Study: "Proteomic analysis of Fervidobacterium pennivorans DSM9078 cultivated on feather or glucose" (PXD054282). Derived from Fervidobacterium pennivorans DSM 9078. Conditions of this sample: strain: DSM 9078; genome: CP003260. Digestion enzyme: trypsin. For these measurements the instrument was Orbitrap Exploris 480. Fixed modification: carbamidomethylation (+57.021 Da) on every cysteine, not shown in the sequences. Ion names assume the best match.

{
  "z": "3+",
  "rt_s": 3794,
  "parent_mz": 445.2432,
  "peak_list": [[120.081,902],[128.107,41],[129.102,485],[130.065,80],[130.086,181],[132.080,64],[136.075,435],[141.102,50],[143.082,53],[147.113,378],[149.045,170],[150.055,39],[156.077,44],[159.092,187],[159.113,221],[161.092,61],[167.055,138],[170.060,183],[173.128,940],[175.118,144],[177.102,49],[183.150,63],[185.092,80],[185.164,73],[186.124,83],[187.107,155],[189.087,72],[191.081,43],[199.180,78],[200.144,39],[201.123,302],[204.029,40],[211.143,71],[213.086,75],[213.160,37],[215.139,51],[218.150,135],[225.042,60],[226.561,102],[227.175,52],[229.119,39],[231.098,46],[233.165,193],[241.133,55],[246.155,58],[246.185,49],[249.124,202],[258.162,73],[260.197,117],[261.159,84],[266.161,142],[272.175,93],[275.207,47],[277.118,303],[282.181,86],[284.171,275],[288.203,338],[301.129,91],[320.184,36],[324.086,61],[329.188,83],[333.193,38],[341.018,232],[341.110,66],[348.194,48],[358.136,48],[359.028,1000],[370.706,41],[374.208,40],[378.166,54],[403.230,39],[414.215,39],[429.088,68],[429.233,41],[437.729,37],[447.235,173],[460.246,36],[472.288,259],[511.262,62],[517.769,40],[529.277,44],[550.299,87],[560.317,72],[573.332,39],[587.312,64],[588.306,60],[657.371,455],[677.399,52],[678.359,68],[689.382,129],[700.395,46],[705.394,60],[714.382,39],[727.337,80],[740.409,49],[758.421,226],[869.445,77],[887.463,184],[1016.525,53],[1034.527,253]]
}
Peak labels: 147.113 is y1 +K; 284.171 is y2 +H; 447.235 is y3 +Y; 560.317 is y4 +L; 657.371 is y5 +P; 329.188 is y5^2; 758.421 is y6 +T; 887.463 is y7 +E; 1034.527 is y8 +F; 517.769 is y8^2; 187.107 is b2 +VS; 129.102 is y1-18; 130.086 is y1-17; 266.161 is y2-18; 740.409 is y6-18; 370.706 is y6-18^2; 869.445 is y7-18; 1016.525 is y8-18; 282.181 is b3-18; 159.113 is a2; 348.194 is internal SIF; 374.208 is internal PLY; 378.166 is internal FET; 414.215 is internal LYH; 511.262 is internal PLYH; 120.081 is Imm-F; 136.075 is Imm-Y
Candidate sequences:
* VSIFETPLYHK, probability 99%
Modifications: none; Molecular formula: C64H96N14O17; Theoretical neutral mass: 1332.7078 Da; Mass error: -0.0 ppm; Bond coverage: 9 of 10; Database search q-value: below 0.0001; Observed mass: 1332.708 Da; Peptide ends: one end was not made by the enzyme; Order not shown by the fragments: V1-S2